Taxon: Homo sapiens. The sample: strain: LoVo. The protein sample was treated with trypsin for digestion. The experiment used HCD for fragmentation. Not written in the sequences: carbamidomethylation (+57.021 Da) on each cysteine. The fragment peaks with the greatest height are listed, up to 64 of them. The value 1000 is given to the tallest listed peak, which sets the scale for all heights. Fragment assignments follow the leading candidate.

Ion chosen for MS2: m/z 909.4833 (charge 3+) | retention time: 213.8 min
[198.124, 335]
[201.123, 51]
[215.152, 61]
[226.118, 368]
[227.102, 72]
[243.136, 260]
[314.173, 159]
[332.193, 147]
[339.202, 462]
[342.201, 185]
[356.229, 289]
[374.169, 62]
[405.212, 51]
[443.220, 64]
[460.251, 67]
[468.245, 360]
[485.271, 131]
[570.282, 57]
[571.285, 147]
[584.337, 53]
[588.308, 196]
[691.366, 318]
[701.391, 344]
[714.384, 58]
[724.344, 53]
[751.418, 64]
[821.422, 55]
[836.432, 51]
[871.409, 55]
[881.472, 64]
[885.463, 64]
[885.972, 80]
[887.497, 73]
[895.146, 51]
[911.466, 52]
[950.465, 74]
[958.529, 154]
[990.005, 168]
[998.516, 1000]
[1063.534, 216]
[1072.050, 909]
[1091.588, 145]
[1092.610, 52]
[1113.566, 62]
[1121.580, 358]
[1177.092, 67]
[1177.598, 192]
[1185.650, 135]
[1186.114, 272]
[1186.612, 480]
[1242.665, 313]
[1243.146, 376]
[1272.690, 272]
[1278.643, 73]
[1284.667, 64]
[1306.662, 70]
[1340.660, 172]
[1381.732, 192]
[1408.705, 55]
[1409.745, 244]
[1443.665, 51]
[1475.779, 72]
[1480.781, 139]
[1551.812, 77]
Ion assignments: a2 = 215.152; b2-NH3 = 226.118; int. PE = 227.102; b4²⁺ = 243.136; int. ALE = 314.173; y3 = 332.193; b3-NH3 = 339.202; int. LEV = 342.201; b3 = 356.229; int. FPE = 374.169; y4-NH3 = 443.220; y4 = 460.251; b4-NH3 = 468.245; b4 = 485.271; y5-NH3 = 571.285; b5 = 584.337; y5 = 588.308; y6 = 701.391; b6-NH3 = 714.384; y17²⁺ = 885.463; y17²⁺ iso1 = 885.972; y8 = 887.497; b17-H2O²⁺ = 911.466; y9 = 958.529; y19-NH3²⁺ = 990.005; y19²⁺ = 998.516; y20-NH3²⁺ = 1063.534; y20²⁺ = 1072.050; y21²⁺ = 1121.580; y22-H2O²⁺ = 1177.092; y22-NH3²⁺ = 1177.598; y11 = 1185.650; y22²⁺ = 1186.114; y22²⁺ iso1 = 1186.612; y12 = 1272.690; y13 = 1409.745; y14 = 1480.781; y15 = 1551.812
Possible identities:
#1 [+43.0058]-KALEVFPEFAAAHSNLASVLQQQGK - 0.98
Matched intensity: 74%
Bond coverage: 16 of 24
Source protein: UDP-N-acetylglucosamine--peptide N-acetylglucosaminyltransferase 110 kDa subunit (OGT, O15294)
Protein's organism: Homo sapiens
Order taken from the database: K1-L3, P7-E8, F9-A10, N15-L16, S18-V19, Q23-K25